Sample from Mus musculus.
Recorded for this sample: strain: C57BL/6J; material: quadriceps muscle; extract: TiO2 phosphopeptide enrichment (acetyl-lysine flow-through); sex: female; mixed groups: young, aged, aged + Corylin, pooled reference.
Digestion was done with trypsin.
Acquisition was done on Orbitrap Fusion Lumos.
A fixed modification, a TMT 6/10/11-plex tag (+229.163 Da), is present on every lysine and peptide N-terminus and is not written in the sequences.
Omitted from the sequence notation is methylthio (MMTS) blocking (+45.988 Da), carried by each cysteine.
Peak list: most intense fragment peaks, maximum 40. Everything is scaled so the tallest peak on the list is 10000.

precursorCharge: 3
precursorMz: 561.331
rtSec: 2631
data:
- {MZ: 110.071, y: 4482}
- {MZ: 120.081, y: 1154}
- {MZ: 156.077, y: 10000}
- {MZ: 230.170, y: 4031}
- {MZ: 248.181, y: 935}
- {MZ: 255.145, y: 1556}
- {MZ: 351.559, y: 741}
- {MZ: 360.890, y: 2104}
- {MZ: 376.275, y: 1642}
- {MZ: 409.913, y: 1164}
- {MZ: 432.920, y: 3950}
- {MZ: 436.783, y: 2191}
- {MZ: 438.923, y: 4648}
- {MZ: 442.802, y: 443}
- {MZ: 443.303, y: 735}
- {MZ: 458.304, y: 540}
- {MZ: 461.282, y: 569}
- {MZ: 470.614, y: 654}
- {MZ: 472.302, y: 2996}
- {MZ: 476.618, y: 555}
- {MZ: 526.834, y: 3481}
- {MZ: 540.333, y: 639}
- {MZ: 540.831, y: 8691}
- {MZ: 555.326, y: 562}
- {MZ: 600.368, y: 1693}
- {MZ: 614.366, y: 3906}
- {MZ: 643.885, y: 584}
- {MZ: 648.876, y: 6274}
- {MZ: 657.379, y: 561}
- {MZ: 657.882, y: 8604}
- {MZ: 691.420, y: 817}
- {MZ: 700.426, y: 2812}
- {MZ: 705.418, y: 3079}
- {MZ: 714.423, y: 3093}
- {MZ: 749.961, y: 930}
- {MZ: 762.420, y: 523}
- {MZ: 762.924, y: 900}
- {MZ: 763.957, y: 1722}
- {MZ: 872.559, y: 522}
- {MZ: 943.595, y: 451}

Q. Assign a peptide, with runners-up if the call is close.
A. GKVEAHFSLVH, probability 0.99

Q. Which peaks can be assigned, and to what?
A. immonium H = 110.071, immonium F = 120.081, y1 = 156.077, whole tag = 230.170, y2 = 255.145, b4²⁺ = 436.783, b5²⁺ = 472.302, b6²⁺ = 540.831, parent-H2O³⁺ = 555.326, b7²⁺ = 614.366, b8-H2O²⁺ = 648.876, b8²⁺ = 657.882, b9-H2O²⁺ = 705.418, b9²⁺ = 714.423, b10²⁺ = 763.957, b4 = 872.559, b5 = 943.595

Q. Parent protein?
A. Myosin-1 (Myh1, Q5SX40), residues 574 to 584.

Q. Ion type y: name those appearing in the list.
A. y1 and y2.

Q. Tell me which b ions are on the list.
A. b4, b5, b6, b7, b8, b9 and b10.